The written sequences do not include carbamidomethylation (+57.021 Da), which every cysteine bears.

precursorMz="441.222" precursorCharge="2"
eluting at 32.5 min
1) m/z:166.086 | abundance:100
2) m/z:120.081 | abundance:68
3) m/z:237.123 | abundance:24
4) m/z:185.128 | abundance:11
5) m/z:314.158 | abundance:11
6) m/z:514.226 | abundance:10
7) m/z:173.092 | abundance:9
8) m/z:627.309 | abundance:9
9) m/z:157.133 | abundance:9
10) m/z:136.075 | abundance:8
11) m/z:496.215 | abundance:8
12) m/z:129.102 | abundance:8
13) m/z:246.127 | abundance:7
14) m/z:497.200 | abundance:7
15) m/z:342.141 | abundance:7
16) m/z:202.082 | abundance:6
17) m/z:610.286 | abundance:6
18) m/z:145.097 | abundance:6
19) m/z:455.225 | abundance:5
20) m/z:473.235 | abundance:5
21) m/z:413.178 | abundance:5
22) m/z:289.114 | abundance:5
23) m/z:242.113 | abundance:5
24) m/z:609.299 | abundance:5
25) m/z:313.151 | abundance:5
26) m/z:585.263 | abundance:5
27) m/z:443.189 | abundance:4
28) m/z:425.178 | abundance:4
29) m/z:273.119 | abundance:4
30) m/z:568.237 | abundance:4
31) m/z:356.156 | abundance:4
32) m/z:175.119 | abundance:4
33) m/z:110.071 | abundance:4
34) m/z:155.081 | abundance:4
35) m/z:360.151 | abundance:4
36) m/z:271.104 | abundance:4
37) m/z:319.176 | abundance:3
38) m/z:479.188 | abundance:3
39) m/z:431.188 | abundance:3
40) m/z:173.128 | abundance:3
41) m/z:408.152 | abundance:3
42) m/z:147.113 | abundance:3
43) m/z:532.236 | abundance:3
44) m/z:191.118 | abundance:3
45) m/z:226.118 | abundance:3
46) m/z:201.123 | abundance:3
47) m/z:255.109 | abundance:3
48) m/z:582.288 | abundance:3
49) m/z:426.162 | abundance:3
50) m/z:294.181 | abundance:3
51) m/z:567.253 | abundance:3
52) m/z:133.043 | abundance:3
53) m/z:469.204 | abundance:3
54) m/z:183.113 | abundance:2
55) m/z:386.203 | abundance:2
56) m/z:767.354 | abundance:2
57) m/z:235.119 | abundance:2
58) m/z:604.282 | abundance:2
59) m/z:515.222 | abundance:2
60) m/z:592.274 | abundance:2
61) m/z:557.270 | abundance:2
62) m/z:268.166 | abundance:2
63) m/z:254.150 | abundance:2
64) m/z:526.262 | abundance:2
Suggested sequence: IASNSATAF (firm, 99%)
Monoisotopic mass: 880.4290 Da
Explained intensity: 62%
Observed mass: 880.429 Da
Specificity: one end was not made by the enzyme
Residues the ladder does not order: I1-A2, A6-T7
Assignments: 166.086 y1+, 237.123 y2+, 610.286 y6+, 185.128 b2+, 386.203 b4+, 473.235 b5+, 592.274 y6-H2O+, 254.150 b3-H2O+, 455.225 b5-H2O+, 526.262 b6-H2O+, 627.309 b7-H2O+, 157.133 a2+, 145.097 int AT-CO, 155.081 int AT-H2O, 173.092 int AT, 202.082 int SN, 255.109 int ASN-H2O, 271.104 int SNS-H2O, 273.119 int ASN, 289.114 int SNS, 360.151 int ASNS, 120.081 Imm-F

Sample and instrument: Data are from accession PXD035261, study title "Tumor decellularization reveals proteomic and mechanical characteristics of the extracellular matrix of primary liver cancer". In terms of species, the sample is from Homo sapiens. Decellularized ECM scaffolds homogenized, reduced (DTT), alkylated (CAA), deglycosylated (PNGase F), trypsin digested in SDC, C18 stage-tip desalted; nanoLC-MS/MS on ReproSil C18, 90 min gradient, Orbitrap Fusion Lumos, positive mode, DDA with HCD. Peptides were produced with trypsin as the protease. MS2 spectra: HCD, acquired on Orbitrap Fusion Lumos.